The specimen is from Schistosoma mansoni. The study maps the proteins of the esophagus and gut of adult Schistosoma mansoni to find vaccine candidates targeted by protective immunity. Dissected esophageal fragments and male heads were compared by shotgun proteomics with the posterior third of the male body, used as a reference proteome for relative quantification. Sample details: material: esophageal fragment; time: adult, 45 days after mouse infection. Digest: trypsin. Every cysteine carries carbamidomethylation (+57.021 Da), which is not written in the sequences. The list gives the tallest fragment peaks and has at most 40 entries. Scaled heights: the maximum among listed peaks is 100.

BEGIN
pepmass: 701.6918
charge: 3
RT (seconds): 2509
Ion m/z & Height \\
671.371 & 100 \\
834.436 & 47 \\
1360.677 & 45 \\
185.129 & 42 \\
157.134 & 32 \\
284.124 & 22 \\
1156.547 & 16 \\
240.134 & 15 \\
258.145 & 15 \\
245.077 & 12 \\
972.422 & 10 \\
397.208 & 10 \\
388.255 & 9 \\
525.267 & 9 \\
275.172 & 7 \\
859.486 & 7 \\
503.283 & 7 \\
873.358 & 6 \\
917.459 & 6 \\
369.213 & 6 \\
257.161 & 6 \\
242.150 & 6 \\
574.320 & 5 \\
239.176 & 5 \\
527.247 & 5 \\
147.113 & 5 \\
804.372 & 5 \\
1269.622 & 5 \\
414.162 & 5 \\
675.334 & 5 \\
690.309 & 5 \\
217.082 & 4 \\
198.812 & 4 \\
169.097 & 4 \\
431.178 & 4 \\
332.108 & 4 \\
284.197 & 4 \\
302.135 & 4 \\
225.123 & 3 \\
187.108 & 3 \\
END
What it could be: {"LAVSDEKPSDNIYPADIQK": "99%"}
Modifications: none
Elemental formula: C92H147N23O33
Theoretical neutral mass: 2102.0532 Da
Bonds covered: 11 of 18
Protein: Protein VAC14 homolog (A0A5K4F1H6)
Protein's organism: Schistosoma mansoni
Observed mass: 2102.054 Da
Marked peaks: 671.371 y6 | 834.436 y7 | 1360.677 y12 | 185.129 b2 | 157.134 a2 | 284.124 PAD internal | 1156.547 b11 | 258.145 y2-17 | 245.077 DE internal | 397.208 PADI internal | 388.255 y3 | 525.267 PADIQ internal | 275.172 y2 | 503.283 y4 | 257.161 y2-18 | 242.150 IQ internal | 574.320 y5 | 527.247 PSDNI internal | 147.113 y1 | 1269.622 b12 | 414.162 PSDN internal | 690.309 PSDNIY internal | 217.082 DE-28 internal | 169.097 PA internal | 431.178 VSDE internal | 332.108 SDE internal | 284.197 b3 | 302.135 VSD internal | 187.108 VS internal